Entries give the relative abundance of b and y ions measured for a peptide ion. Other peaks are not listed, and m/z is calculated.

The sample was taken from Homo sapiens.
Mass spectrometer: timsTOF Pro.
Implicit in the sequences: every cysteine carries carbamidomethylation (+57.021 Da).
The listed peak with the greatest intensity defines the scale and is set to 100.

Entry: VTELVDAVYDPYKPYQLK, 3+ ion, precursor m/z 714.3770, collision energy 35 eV
742.893   100 y12 2+ / 648.372   80 y5 / 551.319   75 y4 / 443.250   62 b4 / 849.940   61 y14 2+ / 971.004   59 y16 2+ / 800.406   58 y13 2+ / 1021.528   53 y17 2+ / 776.466   49 y6 / 906.483   47 y15 2+ /
1036.583   32 y8 / 1151.609   9 y9 / 941.467   8 b16 2+

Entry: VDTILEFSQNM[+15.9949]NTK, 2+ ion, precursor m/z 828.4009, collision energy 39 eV
429.234   100 b4 / 838.372   90 y7 / 751.340   71 y6 / 542.318   53 b5 / 818.429   52 b7 / 316.150   48 b3 / 1033.520   47 b9 / 671.361   45 b6 / 509.239   37 y4 / 985.441   27 y8 /
623.282   26 y5 / 1114.483   23 y9 / 1227.567   5 y10

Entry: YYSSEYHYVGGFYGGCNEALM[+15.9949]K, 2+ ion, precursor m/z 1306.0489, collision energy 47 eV
995.428   100 y9 / 1306.537   96 b11 / 1093.426   58 b8 / 607.312   56 y5 / 1249.516   52 b10 / 1305.560   49 y11 / 1192.495   47 b9 / 1158.492   32 y10

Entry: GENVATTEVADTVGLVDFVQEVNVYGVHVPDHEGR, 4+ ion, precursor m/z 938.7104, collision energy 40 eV
972.463   100 b10 / 1390.686   69 y25 2+ / 498.242   64 y4 / 471.220   63 b5 / 739.860   60 y13 2+ / 1098.527   54 y19 2+ / 673.315   49 b7 / 710.322   49 y6 / 789.395   48 y14 2+ / 1233.114   47 y22 2+ /
1204.603   43 y21 2+ / 967.479   40 y17 2+ / 572.267   38 b6 / 1148.061   29 y20 2+

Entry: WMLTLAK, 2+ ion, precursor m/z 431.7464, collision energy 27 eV
218.150   100 y2 / 676.406   92 y6 / 432.282   78 y4 / 331.234   66 y3 / 431.211   58 b3 / 545.366   51 y5 / 318.127   20 b2

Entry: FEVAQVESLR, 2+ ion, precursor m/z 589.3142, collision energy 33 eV
731.405   100 y6 / 901.510   99 y8 / 802.442   67 y7 / 277.118   54 b2 / 575.282   48 b5 / 603.346   45 y5 / 447.224   38 b4 / 1030.553   35 y9 / 504.278   20 y4 / 375.235   19 y3 /
803.393   12 b7 / 376.187   9 b3

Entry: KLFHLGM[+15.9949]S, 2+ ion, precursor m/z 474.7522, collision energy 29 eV
423.191   100 y4 / 389.255   91 b3 / 526.314   77 b4 / 639.398   73 b5 / 820.402   71 y7 / 253.085   65 y2 / 560.250   53 y5 / 310.107   47 y3 / 707.318   45 y6 / 696.419   42 b6 /
843.455   21 b7

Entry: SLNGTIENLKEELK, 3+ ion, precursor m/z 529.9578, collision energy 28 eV
437.256   100 y7 2+ / 637.354   72 y11 2+ / 389.239   63 y3 / 1002.547   53 y8 / 558.319   45 y9 2+ / 873.504   43 y7 / 518.282   35 y4 / 1115.631   32 y9

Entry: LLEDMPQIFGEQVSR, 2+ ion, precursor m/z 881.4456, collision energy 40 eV
675.342   100 y6 / 489.278   94 y4 / 602.285   94 b5 / 940.481   77 b8 / 356.218   75 b3 / 1160.606   75 y10 / 699.338   59 b6 / 618.321   51 y5 / 1291.646   49 y11 / 471.245   49 b4 /
822.410   42 y7 / 1063.553   42 y9 / 827.397   36 b7 / 1087.549   35 b9 / 935.495   15 y8

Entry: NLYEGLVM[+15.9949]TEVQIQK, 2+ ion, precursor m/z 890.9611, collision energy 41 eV
1390.725   100 y12 / 690.346   62 b6 / 516.314   59 y4 / 520.240   57 b4 / 577.262   49 b5 / 1265.608   48 b11 / 992.508   43 y8 / 1506.751   42 b13 / 615.382   41 y5 / 936.450   35 b8 /
1261.682   35 y11 / 789.414   32 b7 / 391.198   30 b3 / 1091.577   25 y9 / 744.425   23 y6 / 1393.667   12 b12 / 845.473   5 y7

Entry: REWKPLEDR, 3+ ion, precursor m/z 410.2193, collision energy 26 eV
472.230   100 b3 / 286.151   89 b2 / 532.273   82 y4 / 290.146   76 y2 / 419.188   69 y3 / 600.325   67 b4 / 629.325   57 y5

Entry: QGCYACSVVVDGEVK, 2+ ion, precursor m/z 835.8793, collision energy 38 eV
547.272   100 y5 / 931.509   90 y9 / 1025.418   82 b9 / 1091.540   77 y10 / 745.409   72 y7 / 1162.577   50 y11